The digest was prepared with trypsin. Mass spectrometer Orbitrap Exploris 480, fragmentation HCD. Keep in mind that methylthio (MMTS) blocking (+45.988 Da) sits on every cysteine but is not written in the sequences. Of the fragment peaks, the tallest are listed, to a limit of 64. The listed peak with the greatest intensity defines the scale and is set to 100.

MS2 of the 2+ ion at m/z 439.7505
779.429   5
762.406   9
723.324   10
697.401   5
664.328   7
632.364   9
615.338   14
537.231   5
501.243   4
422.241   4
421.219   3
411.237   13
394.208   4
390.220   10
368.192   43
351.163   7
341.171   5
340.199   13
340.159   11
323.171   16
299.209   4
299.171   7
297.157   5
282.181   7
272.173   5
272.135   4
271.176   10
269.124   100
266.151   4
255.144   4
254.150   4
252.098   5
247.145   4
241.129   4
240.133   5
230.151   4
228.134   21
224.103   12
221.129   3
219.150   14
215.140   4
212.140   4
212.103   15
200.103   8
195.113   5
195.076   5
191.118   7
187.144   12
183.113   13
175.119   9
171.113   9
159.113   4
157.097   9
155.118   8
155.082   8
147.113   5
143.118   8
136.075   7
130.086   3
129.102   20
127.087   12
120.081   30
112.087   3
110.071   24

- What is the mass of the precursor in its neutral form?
  Using (m/z − 1.00728) × 2, the mass is 877.486 Da.

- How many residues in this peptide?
  7 residues.

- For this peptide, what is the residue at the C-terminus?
  Arginine (R).

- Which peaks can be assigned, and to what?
  Imm-R-NH3 = 112.087; Imm-F = 120.081; y1 = 175.119; a2 = 219.150; b2 = 247.145; y2-NH3 = 255.144; y2 = 272.173; y6²⁺ = 390.220; y5-NH3 = 615.338; y5 = 632.364; y6-NH3 = 762.406; y6 = 779.429

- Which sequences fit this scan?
  VFGFRPR (very likely, 90%)

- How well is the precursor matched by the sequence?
  Calculation gives m/z 439.7534, hence an error of -6.6 ppm.

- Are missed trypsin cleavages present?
  No, none.